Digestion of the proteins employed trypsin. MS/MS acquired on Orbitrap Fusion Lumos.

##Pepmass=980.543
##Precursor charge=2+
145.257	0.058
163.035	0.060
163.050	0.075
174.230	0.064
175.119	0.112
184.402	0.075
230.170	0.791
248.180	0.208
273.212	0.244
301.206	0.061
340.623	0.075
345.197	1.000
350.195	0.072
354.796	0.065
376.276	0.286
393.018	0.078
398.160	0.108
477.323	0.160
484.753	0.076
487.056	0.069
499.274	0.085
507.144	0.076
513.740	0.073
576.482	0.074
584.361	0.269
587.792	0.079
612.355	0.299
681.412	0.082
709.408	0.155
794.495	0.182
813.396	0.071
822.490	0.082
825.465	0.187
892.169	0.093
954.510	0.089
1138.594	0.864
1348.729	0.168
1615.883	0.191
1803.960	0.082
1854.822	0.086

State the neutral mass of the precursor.
1959.071 Da = 2 × (m/z − 1.00728).

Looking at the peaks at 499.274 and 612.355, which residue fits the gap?
Peak-to-peak difference 113.081; matches leucine or isoleucine (L/I), residue mass 113.084.

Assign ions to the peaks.
b1: 345.20
y9: 1138.59
cleaved tag: 230.17
b4: 612.36
y1: 376.28
a4: 584.36
y14: 1615.88
y6: 825.47
a6: 794.50
y11: 1348.73
y2: 477.32
b5: 709.41
y7: 954.51
b3: 499.27
b6: 822.49
y4: 681.41

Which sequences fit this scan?
[TMT6plex]-N[Deamidated]GPLPIPSEGSGFTK[TMT6plex] (confidence 99%)

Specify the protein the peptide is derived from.
Proteasome adapter and scaffold protein ECM29 (Ecpas, Q6PDI5), residues 818 to 832.

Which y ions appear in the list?
y1, y2, y4, y6, y7, y9, y11 and y14.

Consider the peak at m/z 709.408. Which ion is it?
m/z 709.408 represents b5, namely the first 5 residues (NGPLP), charge 1+.

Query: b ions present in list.
b1, b3, b4, b5 and b6.